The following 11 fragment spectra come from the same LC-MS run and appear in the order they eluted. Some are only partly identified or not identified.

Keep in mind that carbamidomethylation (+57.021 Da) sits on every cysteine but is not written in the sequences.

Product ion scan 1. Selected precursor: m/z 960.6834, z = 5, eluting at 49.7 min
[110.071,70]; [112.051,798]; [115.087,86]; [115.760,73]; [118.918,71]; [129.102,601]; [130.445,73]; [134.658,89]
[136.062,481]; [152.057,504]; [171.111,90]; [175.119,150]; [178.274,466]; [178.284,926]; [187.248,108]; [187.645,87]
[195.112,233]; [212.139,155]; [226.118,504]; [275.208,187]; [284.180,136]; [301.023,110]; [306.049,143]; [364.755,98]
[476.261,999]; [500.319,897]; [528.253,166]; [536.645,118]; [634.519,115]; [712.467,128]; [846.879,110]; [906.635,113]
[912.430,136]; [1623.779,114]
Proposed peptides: no reliable match

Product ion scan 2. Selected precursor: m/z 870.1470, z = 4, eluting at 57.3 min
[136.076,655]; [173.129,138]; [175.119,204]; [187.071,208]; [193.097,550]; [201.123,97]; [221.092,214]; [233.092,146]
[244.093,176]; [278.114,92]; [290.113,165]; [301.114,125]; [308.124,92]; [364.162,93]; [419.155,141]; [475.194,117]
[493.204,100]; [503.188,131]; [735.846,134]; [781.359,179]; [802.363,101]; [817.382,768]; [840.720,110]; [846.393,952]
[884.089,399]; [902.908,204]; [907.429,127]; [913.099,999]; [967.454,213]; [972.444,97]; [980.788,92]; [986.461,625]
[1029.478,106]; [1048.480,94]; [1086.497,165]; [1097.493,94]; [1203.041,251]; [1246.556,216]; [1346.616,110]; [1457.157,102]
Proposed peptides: no peptide assigned

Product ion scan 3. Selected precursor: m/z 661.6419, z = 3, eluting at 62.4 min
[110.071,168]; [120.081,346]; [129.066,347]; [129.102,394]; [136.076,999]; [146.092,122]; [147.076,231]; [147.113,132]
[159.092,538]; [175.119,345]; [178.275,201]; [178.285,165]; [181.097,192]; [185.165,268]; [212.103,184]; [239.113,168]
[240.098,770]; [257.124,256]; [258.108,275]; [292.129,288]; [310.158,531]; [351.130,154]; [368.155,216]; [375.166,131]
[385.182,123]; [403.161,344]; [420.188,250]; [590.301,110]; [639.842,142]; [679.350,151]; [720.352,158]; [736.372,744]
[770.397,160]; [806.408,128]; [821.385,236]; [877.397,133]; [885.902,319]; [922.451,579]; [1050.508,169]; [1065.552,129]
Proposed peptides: unassigned

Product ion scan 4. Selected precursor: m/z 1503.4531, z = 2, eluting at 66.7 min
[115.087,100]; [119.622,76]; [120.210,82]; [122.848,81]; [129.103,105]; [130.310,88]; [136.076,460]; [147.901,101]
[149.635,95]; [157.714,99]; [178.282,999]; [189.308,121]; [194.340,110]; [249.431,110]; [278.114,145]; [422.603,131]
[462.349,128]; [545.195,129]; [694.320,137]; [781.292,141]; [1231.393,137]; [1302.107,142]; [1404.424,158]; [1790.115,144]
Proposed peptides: unassigned

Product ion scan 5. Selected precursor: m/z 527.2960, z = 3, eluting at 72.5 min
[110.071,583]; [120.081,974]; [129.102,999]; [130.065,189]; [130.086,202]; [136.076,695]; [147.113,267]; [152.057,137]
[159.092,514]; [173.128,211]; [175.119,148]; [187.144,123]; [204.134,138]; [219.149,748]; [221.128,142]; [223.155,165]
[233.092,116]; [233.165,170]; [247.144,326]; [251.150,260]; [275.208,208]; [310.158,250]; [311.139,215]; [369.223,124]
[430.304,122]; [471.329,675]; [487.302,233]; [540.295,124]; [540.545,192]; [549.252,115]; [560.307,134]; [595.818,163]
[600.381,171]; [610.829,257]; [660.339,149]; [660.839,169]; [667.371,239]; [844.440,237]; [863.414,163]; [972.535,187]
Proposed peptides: none found

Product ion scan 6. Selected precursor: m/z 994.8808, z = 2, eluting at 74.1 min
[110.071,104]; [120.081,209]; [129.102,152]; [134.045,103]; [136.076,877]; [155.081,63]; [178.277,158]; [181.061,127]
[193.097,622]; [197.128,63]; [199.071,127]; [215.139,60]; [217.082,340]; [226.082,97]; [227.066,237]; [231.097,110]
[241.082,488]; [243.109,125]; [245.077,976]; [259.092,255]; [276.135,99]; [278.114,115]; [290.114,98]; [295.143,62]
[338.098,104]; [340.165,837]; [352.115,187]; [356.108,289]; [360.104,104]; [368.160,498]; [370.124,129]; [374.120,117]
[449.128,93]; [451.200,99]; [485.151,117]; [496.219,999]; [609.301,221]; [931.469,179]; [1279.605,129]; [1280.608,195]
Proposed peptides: no confident match

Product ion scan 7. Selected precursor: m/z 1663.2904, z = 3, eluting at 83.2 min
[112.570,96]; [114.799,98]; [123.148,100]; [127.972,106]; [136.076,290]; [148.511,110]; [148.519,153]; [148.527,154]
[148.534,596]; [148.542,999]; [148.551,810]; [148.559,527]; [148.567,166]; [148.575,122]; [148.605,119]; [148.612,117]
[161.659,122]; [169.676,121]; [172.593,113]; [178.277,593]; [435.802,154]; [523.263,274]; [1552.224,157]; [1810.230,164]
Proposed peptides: not identified

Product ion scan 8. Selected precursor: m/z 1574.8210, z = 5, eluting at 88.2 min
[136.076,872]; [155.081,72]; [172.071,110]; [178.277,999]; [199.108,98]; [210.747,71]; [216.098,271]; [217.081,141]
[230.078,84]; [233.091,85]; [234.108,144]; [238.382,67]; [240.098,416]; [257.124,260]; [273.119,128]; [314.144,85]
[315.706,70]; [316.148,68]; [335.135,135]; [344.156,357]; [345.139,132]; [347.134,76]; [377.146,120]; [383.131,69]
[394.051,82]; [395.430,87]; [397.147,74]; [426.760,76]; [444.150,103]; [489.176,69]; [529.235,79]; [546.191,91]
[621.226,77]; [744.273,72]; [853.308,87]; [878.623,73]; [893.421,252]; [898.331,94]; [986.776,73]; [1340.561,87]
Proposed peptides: no peptide assigned

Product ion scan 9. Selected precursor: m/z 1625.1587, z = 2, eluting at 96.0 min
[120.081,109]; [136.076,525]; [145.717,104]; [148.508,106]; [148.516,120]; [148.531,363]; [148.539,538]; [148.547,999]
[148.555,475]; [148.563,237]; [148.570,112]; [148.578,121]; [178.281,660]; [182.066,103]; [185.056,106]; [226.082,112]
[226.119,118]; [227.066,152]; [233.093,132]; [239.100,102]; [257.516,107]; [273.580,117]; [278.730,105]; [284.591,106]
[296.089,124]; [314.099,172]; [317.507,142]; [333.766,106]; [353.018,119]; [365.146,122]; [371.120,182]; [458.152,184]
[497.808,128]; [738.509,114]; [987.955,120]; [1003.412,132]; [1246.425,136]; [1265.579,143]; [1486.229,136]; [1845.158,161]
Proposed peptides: no peptide assigned

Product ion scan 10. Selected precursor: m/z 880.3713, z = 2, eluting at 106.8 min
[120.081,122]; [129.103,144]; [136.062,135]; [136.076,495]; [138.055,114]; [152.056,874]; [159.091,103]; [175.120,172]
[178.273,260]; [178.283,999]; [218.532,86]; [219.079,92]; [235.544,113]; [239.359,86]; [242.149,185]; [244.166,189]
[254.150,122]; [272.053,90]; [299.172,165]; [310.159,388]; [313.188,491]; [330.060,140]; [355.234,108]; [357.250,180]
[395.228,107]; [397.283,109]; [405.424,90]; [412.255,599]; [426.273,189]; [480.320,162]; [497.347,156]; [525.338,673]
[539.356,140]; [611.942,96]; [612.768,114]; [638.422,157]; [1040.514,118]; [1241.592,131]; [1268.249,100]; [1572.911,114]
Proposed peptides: none found

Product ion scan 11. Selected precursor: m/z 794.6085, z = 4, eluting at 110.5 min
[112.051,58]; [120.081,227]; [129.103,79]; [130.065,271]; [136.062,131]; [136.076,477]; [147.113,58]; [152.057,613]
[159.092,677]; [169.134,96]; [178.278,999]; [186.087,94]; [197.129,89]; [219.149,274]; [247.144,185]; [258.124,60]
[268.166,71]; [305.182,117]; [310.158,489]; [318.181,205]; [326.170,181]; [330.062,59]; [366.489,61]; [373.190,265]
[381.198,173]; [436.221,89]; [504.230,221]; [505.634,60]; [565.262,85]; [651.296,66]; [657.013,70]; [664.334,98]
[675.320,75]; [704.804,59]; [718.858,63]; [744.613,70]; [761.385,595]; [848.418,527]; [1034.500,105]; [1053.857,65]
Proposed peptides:
#1 VFAWGMGTNYQLGTGQDEDAWSPVEMTGK (0.90)
Peaks accounted for:
m/z 147.11: y1
m/z 305.18: y3
m/z 436.22: y4
m/z 565.26: y5
m/z 664.33: y6
m/z 761.39: y7
m/z 381.20: y7^2+
m/z 848.42: y8
m/z 1034.50: y9
m/z 247.14: b2
m/z 318.18: b3
m/z 129.10: y1-H2O
m/z 219.15: a2
m/z 169.13: internal PV-CO
m/z 186.09: internal GQ
m/z 197.13: internal PV
m/z 258.12: internal AW
m/z 326.17: internal PVE
m/z 120.08: immonium F
m/z 136.08: immonium Y
m/z 159.09: immonium W

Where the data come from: Sample organism: Mus musculus. Proximity labelling (BioID with BioSITe peptide enrichment) in mouse fibroblasts maps proteins at the nuclear lamina and lamin-associated domains (LADs). Cells expressing BirA-m6A-tracer with DD-Dam-LMNB1 were grown with or without shield-1 ligand, and compared with LAP2β-BioID and BirA-m6A-tracer-only controls. The peptides come from proteins digested with trypsin. Tandem mass spectra were obtained on LTQ Orbitrap by means of HCD fragmentation.